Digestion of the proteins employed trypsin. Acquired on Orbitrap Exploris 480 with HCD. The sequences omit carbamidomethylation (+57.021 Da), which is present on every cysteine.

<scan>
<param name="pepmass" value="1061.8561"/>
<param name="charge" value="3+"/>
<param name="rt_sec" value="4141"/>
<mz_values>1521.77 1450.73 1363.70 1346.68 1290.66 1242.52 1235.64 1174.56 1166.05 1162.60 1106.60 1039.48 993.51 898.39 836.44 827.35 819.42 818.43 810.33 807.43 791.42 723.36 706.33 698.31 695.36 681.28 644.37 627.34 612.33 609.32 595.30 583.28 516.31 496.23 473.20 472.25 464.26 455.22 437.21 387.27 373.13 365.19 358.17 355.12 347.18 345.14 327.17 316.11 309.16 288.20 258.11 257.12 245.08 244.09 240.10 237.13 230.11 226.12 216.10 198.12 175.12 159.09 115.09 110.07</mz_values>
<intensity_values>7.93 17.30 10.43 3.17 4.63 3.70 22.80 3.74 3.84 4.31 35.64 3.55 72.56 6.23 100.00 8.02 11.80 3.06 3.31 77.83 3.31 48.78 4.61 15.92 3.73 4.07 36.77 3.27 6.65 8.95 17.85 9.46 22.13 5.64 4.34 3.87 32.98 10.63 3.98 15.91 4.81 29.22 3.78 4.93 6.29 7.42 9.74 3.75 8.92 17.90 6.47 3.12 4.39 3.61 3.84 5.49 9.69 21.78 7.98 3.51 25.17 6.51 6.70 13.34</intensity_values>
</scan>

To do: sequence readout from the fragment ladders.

With a charge of 3+, the precursor at m/z 1061.8561 amounts to 3182.546 Da as a neutral molecule.

y series, read from the C-terminus, beginning at water plus a proton (19.018):
y1 175.12: +156.10 = R
y2 288.20: +113.08 = L/I
y3 387.27: +99.07 = V
y4 516.31: +129.04 = E
y5 644.37: +128.06 = Q
y6 807.43: +163.06 = Y
y7 993.51: +186.08 = W
y8 1106.60: +113.09 = L/I
y9 1235.64: +129.04 = E
y10 1363.70: +128.06 = Q
y11 1450.73: +87.03 = S
y12 1521.77: +71.04 = A
Last y ion to MH+: 1661.78 = residues left unassigned

b ions in order from the N-terminus, measured from a proton (1.007):
b 365.19: +364.18 = residues left unassigned
b 464.26: +99.07 = V
b 595.30: +131.04 = M
b 723.36: +128.06 = Q
b 836.44: +113.08 = L/I
b 1162.60: +326.16 = residues left unassigned
b 1290.66: +128.06 = Q

Across the two ladders, b 1290.66 to the complement of y 1521.77: 372.13 = residues left unassigned

Partial sequence: [364.18]VMQL[326.16]Q[372.13]ASQELWYQEVLR. L = Leu or Ile.

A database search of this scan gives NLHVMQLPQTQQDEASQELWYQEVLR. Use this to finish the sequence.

Gap 364.18 -> NLH (364.186)
Gap 326.16 -> PQT (326.159)
Gap 372.13 -> QDE (372.128)
The peptide's calculated mass is 3182.545 Da.

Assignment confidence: 99%
Marked peaks: 175.12 -> y1, 288.20 -> y2, 387.27 -> y3, 516.31 -> y4, 644.37 -> y5, 807.43 -> y6, 993.51 -> y7, 1106.60 -> y8, 1235.64 -> y9, 1363.70 -> y10, 1450.73 -> y11, 1521.77 -> y12, 1174.56 -> y19²⁺, 365.19 -> b3, 464.26 -> b4, 595.30 -> b5, 723.36 -> b6, 836.44 -> b7, 1162.60 -> b10, 1290.66 -> b11, 1039.48 -> b18²⁺, 627.34 -> y5-NH3, 609.32 -> y9-H2O²⁺, 1346.68 -> y10-NH3, 1166.05 -> y19-NH3²⁺, 347.18 -> b3-H2O, 706.33 -> b6-NH3, 818.43 -> b7-H2O, 819.42 -> b7-NH3, 695.36 -> a6, 198.12 -> int. PQ-CO, 216.10 -> int. SQ, 226.12 -> int. PQ, 230.11 -> int. QT, 237.13 -> int. HV, 240.10 -> int. QE-H2O, 244.09 -> int. QD, 245.08 -> int. DE, 257.12 -> int. QQ, 258.11 -> int. QE, 309.16 -> int. PQT-H2O, 316.11 -> int. DEA, 327.17 -> int. PQT, 345.14 -> int. SQE, 355.12 -> int. QDE-H2O, 358.17 -> int. QTQ, 373.13 -> int. QDE, 455.22 -> int. PQTQ, 473.20 -> int. TQQD, 496.23 -> int. HVMQ, 583.28 -> int. PQTQQ, 698.31 -> int. PQTQQD, 110.07 -> imm. H, 159.09 -> imm. W